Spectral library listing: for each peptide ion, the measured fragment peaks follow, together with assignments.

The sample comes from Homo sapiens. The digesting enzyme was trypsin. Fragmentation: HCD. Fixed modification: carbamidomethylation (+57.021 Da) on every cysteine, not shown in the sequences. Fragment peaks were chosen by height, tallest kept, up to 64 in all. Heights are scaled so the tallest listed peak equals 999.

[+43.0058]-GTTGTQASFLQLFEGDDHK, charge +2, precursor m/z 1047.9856
120.0808,231 "imm(F)"
129.1021,193 "y1-H2O"
136.0754,201
147.1125,238 "y1"
175.1188,186
257.1238,122
284.1711,510 "y2"
285.1186,407 "b3-H2O"
303.1289,206 "b3"
342.1400,466 "b4-H2O"
360.1509,236 "b4"
374.1292,136
399.1957,185 "y3"
425.1758,161
434.1634,170
443.1880,379 "b5-H2O"
445.1637,219
460.2118,118
461.1982,424 "b5"
547.2455,167
553.2316,118 "y5-H2O"
571.2452,999 "y5"
589.2518,169 "b6"
642.2791,220 "b7-H2O"
643.2662,149 "b7-NH3"
660.2925,838 "b7"
682.2714,116 "y6-H2O"
700.2873,504 "y6"
729.3135,222 "b8-H2O"
750.3666,127
809.3799,128 "y14-NH3²⁺"
827.4578,119
847.3537,783 "y7"
868.4171,145 "y15²⁺"
876.3815,224 "b9-H2O"
896.9312,182 "y16²⁺"
933.4551,120
947.4412,202 "y17²⁺"
960.4394,639 "y8"
986.5202,129
989.4623,129 "b10-H2O"
995.4857,118
997.9755,139 "y18²⁺"
1008.4745,197
1016.9881,119
1017.4771,321
1026.4845,520
1030.4762,222
1030.9579,122
1038.9908,312 "precursor-H2O²⁺"
1039.4786,544 "precursor-NH3²⁺"
1070.4847,116 "y9-H2O"
1071.4731,269 "y9-NH3"
1088.4978,492 "y9"
1177.5703,143
1201.5811,594 "y10"
1248.6183,121 "b12"
1296.7655,324
1348.6516,461 "y11"
1429.7726,130
1435.6843,823 "y12"
1506.7194,537 "y13"
1617.7480,115 "y14-NH3"
1634.7804,144 "y14"
Probability: 99%

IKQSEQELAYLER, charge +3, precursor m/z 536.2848
120.0809,21
129.0659,28
129.1021,310
136.0753,222 "imm(Y)"
149.0446,101
157.1333,23
158.0922,49 "y1-NH3"
159.0649,21
167.0547,25
175.1186,318 "y1"
197.1275,45
207.1129,96 "AY-CO internal"
215.1382,47 "EL-CO internal"
221.0839,24
235.1069,50 "AY internal"
239.0943,43
240.0967,93 "EQ-H2O internal"
241.0813,64
242.1856,66 "b2"
243.1339,25 "EL internal"
249.1591,69 "YL-CO internal"
252.0970,22
258.1071,66 "EQ internal"
269.1228,48
277.1537,44 "YL internal"
281.0215,22
281.0502,310
287.1343,66 "y2-NH3"
290.6577,51 "y4²⁺"
299.0608,744
304.1613,180 "y2"
327.1283,21 "QSE-H2O internal"
341.0172,23
344.9753,27
345.1387,22 "QSE internal"
352.1146,20
354.1653,28
359.0269,70
370.2442,47 "b3"
371.1911,20 "QEL internal"
382.2061,23
400.2165,53 "y3-NH3"
415.0343,177
417.2455,416 "y3"
456.1691,24
464.7561,22
483.2844,44
502.7658,19
503.1037,22
547.2886,23
563.2807,27 "y4-NH3"
580.3076,828 "y4"
586.3191,22 "b5"
601.2878,27
651.3444,999 "y5"
713.3079,24
714.3887,21
715.3624,19
730.3342,67
764.4288,226 "y6"
825.4138,26 "b7-H2O"
826.3984,63 "b7-NH3"
843.4188,164 "b7"
893.4612,94
Probability: 98%

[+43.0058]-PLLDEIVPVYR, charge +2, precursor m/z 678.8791
101.0713,54
102.0551,65 "imm(E)"
113.0709,129 "a1"
120.0807,232
129.1022,65
130.0859,27
133.0431,28
133.0854,32
136.0753,45 "imm(Y)"
141.0654,525 "b1"
147.1124,68
157.0970,27
173.1279,28
175.1186,89 "y1"
183.1488,52
197.1281,37 "VP internal"
200.1022,42
200.1388,70
201.1229,58 "LD-CO internal"
211.1435,59
226.1543,272 "a2"
228.1335,191
229.1176,42 "LD internal"
242.1497,45
244.1647,53
254.1491,999 "b2"
258.1443,43
275.1704,29
299.1705,118
338.1803,34 "y2"
339.2390,47 "a3"
358.1605,77 "LDE internal"
358.2090,28
367.2328,290 "b3"
388.2550,28
427.2298,38
439.2557,32 "EIVP internal"
452.2475,41
456.2498,29
459.2569,38 "VPVY internal"
471.2419,29 "LLDE internal"
482.2597,171 "b4"
517.2789,48 "y4-NH3"
526.2981,52
534.3021,579 "y4"
558.3252,37
587.3115,28
598.3897,90
611.3021,166 "b5"
633.3706,385 "y5"
659.3702,56
685.4254,78
724.3878,45 "b6"
746.4542,204 "y6"
769.4596,30
811.4108,38
855.5332,29
857.4693,32
875.4936,245 "y7"
942.5616,42
990.5229,618 "y8"
1059.5261,85
1103.6063,250 "y9"
1216.6932,32 "y10"
Probability: 99%